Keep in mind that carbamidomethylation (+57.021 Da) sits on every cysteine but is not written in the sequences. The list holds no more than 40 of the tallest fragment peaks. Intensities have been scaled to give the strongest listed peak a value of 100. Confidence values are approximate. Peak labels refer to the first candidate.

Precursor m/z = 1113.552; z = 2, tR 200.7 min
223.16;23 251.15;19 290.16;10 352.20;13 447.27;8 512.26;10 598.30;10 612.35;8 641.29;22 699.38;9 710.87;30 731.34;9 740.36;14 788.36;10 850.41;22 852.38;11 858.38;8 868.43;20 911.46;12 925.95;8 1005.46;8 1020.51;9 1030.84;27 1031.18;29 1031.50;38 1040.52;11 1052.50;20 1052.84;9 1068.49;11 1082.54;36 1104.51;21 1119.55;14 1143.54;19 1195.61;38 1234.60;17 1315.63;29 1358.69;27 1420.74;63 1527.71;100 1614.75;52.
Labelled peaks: {"y4": 512.26, "y5": 641.29, "y6": 740.36, "y7": 868.43, "y8": 1031.50, "y11": 1315.63, "y13": 1527.71, "y14": 1614.75, "b2": 251.15, "b3": 352.20, "b5": 612.35, "b6": 699.38, "b8": 911.46, "b10": 1082.54, "b11": 1195.61, "b11++": 598.30, "b12": 1358.69, "y7-H2O": 850.41, "b4-H2O": 447.27, "a2": 223.16}
Plausible peptides: {"HITIFSPDGNLYQVEYAMK": "near certain, 99%"}
Modified residues: none | Chemical formula: C102H152N24O30S | Calculated mass: 2225.0827 Da | Matched intensity: 60% | Backbone bonds with an ion: 11 of 18 | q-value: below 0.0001 | Source protein: Proteasome subunit alpha type 6, putative (BN1205_102380, B9PPF2) | Location: 13-31

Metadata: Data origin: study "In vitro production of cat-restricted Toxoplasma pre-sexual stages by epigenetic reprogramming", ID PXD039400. The study's record names Homo sapiens and Toxoplasma gondii RH. Conditions of this sample: strain: RH AP2XII-1 mAID / AP2XI-2 mAID; material: infected human foreskin fibroblast cells; genotype: AP2XII-1 and AP2XI-2 conditional double knockdown (auxin-inducible degron); treatment: indole-3-acetic acid (AP2 depletion); time: 48 h; medium: DMEM with 10% fetal bovine serum. Protease: trypsin. The spectra were recorded on Q Exactive HF.